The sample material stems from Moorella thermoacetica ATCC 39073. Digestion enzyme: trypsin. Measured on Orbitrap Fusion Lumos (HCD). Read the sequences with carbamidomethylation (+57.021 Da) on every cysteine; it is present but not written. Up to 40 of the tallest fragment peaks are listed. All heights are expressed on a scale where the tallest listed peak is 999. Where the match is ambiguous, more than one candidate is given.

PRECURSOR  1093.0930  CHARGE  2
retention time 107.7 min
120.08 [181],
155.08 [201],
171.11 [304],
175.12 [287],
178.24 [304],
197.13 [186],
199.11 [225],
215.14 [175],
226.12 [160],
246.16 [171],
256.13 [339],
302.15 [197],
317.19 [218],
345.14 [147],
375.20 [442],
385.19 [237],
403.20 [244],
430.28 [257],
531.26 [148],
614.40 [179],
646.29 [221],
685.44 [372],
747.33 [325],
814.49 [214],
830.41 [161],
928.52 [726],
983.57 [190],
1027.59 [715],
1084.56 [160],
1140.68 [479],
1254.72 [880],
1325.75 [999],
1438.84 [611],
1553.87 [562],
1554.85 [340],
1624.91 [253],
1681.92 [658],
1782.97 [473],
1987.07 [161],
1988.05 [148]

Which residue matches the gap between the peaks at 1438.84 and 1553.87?
Between the peaks lies a gap of 115.03, matching aspartate (D), for which the residue mass is 115.03.

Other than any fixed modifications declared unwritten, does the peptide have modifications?
No modifications to list.

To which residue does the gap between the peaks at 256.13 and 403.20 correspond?
Between the peaks lies a gap of 147.07, matching phenylalanine (F), for which the residue mass is 147.07.

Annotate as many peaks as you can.
175.12 = y1 +R, 246.16 = y2 +A, 317.19 = y3 +A, 430.28 = y4 +L, 614.40 = y6 +AL, 685.44 = y7 +A, 814.49 = y8 +E, 928.52 = y9 +N, 1027.59 = y10 +V, 1140.68 = y11 +L, 1254.72 = y12 +N, 1325.75 = y13 +A, 1438.84 = y14 +L, 1553.87 = y15 +D, 1624.91 = y16 +A, 1681.92 = y17 +G, 1782.97 = y18 +T, 1987.07 = y20 +GF, 199.11 = b2 +TP, 256.13 = b3 +G, 403.20 = b4 +F, 747.33 = b8, 385.19 = b4-H2O, 171.11 = a2, 375.20 = a4, 1084.56 = p-NH3(2+), 155.08 = PG internal, 302.15 = PGF internal, 345.14 = TGAD internal, 531.26 = PGFTGA internal, 120.08 = Imm-F

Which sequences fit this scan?
TPGFTGADLANLVNEAALLAAR 0.90

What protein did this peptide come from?
ATP-dependent zinc metalloprotease FtsH (ftsH, Q2RM95), residues 358 to 379; the same sequence is also encoded elsewhere (other genes: 1).

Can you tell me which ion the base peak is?
m/z 1325.75 corresponds to y13, i.e. the last 13 residues (ANLVNEAALLAAR), charge 1+.

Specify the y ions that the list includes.
y1, y2, y3, y4, y6, y7, y8, y9, y10, y11, y12, y13, y14, y15, y16, y17, y18 and y20.

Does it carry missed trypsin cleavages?
No.